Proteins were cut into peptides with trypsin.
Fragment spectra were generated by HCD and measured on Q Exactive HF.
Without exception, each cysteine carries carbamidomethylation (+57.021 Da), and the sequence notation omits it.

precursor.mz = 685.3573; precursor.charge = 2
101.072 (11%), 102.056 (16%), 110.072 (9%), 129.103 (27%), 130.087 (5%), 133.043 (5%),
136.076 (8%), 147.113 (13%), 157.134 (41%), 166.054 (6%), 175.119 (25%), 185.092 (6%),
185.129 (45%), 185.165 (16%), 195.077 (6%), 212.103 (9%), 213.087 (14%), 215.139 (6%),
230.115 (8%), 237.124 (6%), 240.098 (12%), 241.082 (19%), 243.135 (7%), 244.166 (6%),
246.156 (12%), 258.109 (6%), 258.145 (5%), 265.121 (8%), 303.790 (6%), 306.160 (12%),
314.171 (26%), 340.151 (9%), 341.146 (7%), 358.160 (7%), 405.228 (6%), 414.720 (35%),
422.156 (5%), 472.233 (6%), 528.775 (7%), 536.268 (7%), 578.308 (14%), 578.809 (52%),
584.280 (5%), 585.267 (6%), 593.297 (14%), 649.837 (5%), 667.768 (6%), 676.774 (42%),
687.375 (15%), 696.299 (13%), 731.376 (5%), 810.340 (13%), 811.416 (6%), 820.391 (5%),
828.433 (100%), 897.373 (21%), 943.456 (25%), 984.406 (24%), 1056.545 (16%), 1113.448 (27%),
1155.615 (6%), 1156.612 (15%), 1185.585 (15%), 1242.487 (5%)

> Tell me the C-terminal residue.
R = arginine.

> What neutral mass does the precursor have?
1368.700 Da; that is (m/z − 1.00728) times 2.

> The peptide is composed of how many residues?
Length: 12 residues.

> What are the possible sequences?
ALELDPNNKEAR, 99%

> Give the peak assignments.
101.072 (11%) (unknown), 102.056 (16%) (imm E), 110.072 (9%) (unknown), 129.103 (27%) (unknown), 130.087 (5%) (unknown), 133.043 (5%) (unknown),
136.076 (8%) (unknown), 147.113 (13%) (unknown), 157.134 (41%) (a2+), 166.054 (6%) (unknown), 175.119 (25%) (y1+), 185.092 (6%) (internal DP-CO),
185.129 (45%) (b2+), 185.165 (16%) (unknown), 195.077 (6%) (unknown), 212.103 (9%) (internal PN), 213.087 (14%) (internal DP), 215.139 (6%) (internal LE-CO),
230.115 (8%) (unknown), 237.124 (6%) (unknown), 240.098 (12%) (unknown), 241.082 (19%) (unknown), 243.135 (7%) (internal LE), 244.166 (6%) (unknown),
246.156 (12%) (y2+), 258.109 (6%) (unknown), 258.145 (5%) (internal KE), 265.121 (8%) (unknown), 303.790 (6%) (unknown), 306.160 (12%) (unknown),
314.171 (26%) (b3+), 340.151 (9%) (internal ELD-H2O), 341.146 (7%) (unknown), 358.160 (7%) (internal ELD), 405.228 (6%) (unknown), 414.720 (35%) (y7++),
422.156 (5%) (unknown), 472.233 (6%) (y8++), 528.775 (7%) (y9++), 536.268 (7%) (unknown), 578.308 (14%) (unknown), 578.809 (52%) (unknown),
584.280 (5%) (unknown), 585.267 (6%) (unknown), 593.297 (14%) (y10++), 649.837 (5%) (y11++), 667.768 (6%) (unknown), 676.774 (42%) (unknown),
687.375 (15%) (unknown), 696.299 (13%) (unknown), 731.376 (5%) (y6+), 810.340 (13%) (unknown), 811.416 (6%) (unknown), 820.391 (5%) (unknown),
828.433 (100%) (y7+), 897.373 (21%) (unknown), 943.456 (25%) (y8+), 984.406 (24%) (unknown), 1056.545 (16%) (y9+), 1113.448 (27%) (unknown),
1155.615 (6%) (unknown), 1156.612 (15%) (unknown), 1185.585 (15%) (y10+), 1242.487 (5%) (unknown)
Further peaks fit a co-eluting peptide: QEESSNCMVMR [z=2] - b2+ 258.109, y2+ 306.160, y3+ 405.228, y4+ 536.268, y5+ 696.299, y6+ 810.340, y7+ 897.373, y8+ 984.406, y9+ 1113.448, y10+ 1242.487